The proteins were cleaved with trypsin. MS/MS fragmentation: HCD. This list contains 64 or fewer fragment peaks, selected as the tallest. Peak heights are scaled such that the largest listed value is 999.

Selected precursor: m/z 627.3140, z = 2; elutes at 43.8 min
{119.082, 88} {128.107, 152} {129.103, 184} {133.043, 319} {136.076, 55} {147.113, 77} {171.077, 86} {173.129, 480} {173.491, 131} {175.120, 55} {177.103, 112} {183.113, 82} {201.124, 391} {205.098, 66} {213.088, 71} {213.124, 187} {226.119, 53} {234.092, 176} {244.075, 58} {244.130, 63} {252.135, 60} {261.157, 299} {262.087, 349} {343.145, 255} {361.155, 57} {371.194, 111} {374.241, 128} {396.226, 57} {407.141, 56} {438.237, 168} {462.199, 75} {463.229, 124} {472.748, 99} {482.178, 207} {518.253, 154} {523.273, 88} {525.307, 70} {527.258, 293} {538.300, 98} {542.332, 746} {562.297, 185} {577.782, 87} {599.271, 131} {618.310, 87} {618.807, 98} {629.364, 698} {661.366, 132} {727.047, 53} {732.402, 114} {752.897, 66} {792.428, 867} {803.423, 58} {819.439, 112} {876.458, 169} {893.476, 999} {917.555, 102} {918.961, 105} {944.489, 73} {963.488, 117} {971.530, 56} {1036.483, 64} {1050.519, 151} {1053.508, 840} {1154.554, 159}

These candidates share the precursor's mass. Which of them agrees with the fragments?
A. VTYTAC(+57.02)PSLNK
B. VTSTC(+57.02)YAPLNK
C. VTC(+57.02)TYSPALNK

VTC(+57.02)TYSPALNK (C). How many b and y ions match? 8 for A, 9 for B and 14 for C.

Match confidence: 99%
Marked peaks: 893.476 y8; 792.428 y7; 1053.508 y9; 542.332 y5; 629.364 y6; 173.129 a2; 201.124 b2; 262.087 int. TC(+57.02); 133.043 Imm-C(cam); 261.157 y2; 527.258 y9 2+; 343.145 b3-H2O; 129.103 y1-H2O; 234.092 int. TC(+57.02)-CO; 876.458 y8-NH3; 438.237 y8-H2O 2+; 1154.554 y10; 518.253 y9-H2O 2+; 374.241 y3; 618.807 prec-NH3 2+; 577.782 y10 2+; 618.310 prec-H2O 2+; 183.113 b2-H2O; 147.113 y1; 462.199 b4; 525.307 y5-NH3; 1036.483 y9-NH3; 244.130 y2-NH3; 244.075 int. TC(+57.02)-H2O; 361.155 b3; 396.226 int. PALN; 136.076 Imm-Y